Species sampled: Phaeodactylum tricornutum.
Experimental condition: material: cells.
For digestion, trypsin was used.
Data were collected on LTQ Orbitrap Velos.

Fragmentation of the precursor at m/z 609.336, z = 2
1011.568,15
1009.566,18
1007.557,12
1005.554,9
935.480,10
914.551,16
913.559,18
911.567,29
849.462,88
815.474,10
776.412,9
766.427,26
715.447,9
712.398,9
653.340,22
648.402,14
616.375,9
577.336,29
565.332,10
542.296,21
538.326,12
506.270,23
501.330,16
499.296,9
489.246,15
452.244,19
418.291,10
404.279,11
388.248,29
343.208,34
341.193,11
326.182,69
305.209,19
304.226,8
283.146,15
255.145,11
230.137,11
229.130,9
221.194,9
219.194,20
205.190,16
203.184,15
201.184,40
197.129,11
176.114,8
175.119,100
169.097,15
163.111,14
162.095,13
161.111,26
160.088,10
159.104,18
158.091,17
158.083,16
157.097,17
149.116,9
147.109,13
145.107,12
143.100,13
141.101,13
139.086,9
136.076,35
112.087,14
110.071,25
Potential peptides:
1) (itraq8)-M(ox)LFYPAR (99%)
Mods: an iTRAQ 8-plex tag on the N-terminus and oxidation on M1; Molecular formula: C50[13C]7H88N13[15N]O13S; Calculated monoisotopic mass: 1216.6581 Da; Bonds covered: 5 of 6; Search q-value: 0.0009; Protein match: Uncharacterized protein (PTTT1_LOCUS12796, A0A8J9SI33); Species: Phaeodactylum tricornutum; Observed mass: 1216.657 Da; Residues whose order the peaks leave open: P5-A6
Assigned peaks: 175.119 y1, 343.208 y3, 506.270 y4, 653.340 y5, 766.427 y6, 452.244 b1, 565.332 b2, 712.398 b3, 158.091 y1-NH3, 229.130 y2-NH3, 326.182 y3-NH3, 489.246 y4-NH3, 501.330 b2-CH4SO, 648.402 b3-CH4SO, 577.336 prec-CH4SO++, 112.087 R-NH3 immonium, 136.076 Y immonium